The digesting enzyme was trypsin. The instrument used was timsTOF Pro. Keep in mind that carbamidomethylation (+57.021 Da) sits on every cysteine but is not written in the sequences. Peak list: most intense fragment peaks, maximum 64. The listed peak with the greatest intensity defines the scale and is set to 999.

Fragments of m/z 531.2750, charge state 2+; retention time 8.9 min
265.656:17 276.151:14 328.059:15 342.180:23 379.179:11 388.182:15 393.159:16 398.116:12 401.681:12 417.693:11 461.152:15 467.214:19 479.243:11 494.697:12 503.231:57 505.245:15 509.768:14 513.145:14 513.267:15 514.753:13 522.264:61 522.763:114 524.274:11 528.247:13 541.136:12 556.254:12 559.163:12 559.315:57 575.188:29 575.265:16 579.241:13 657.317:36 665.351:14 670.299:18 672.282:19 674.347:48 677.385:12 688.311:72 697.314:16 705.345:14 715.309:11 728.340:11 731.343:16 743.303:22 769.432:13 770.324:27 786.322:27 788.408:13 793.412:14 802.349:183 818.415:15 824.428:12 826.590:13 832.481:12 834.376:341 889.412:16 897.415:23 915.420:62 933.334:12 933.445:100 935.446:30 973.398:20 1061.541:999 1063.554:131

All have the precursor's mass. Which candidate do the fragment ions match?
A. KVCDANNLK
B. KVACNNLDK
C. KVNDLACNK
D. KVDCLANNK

Result: A, KVCDANNLK.

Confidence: 99%
Annotation: 342.18 [internal NNL], 393.16 [b7-NH3^2], 401.68 [b7^2], 417.69 [y7^2], 503.23 [b4], 522.26 [parent-H2O^2], 522.76 [parent-NH3^2], 556.25 [b5-H2O], 559.32 [y5], 657.32 [y6-NH3], 670.30 [b6-H2O], 674.35 [y6], 688.31 [b6], 802.35 [b7], 834.38 [y7], 897.42 [b8-H2O], 915.42 [b8], 933.45 [y8], 1061.54 [parent]